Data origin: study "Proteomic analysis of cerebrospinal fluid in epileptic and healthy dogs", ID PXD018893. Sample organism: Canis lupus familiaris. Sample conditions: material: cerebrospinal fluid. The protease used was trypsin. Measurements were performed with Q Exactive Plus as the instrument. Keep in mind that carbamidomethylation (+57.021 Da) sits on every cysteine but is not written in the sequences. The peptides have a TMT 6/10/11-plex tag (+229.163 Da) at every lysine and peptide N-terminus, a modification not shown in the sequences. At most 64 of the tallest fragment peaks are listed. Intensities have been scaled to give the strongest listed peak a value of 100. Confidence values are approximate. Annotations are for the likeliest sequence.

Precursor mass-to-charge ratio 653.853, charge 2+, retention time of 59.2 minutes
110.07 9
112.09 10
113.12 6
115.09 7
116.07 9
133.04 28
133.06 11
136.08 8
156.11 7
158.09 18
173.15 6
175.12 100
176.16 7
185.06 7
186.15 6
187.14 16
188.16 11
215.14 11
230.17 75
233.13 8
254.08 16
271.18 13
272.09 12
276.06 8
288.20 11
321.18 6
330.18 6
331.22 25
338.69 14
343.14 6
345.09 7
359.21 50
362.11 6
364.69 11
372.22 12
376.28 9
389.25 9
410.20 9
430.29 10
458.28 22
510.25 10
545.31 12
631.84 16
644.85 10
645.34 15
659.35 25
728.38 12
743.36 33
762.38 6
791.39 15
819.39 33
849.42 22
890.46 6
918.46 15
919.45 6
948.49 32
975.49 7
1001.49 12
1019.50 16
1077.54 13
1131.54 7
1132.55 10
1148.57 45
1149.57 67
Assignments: 112.09 = immonium R-NH3; 133.04 = immonium C(cam); 158.09 = y1-NH3; 175.12 = y1; 187.14 = internal-TI-CO; 215.14 = internal-TI; 230.17 = cleaved tag; 271.18 = y2-NH3; 288.20 = y2; 331.22 = a1; 359.21 = b1; 362.11 = internal-SNC; 372.22 = y3-NH3; 389.25 = y3; 430.29 = a2; 458.28 = b2; 545.31 = b3; 644.85 = parent-H2O^2; 645.34 = parent-NH3^2; 659.35 = b4; 762.38 = y6; 791.39 = a5; 819.39 = b5; 849.42 = y7; 890.46 = a6; 918.46 = b6; 948.49 = y8; 1001.49 = b7-H2O; 1019.50 = b7
Likeliest peptide: EVSNCVTIR
ID confidence: 0.99
Neutral mass: 1305.691 Da
Stretches of unproven order: none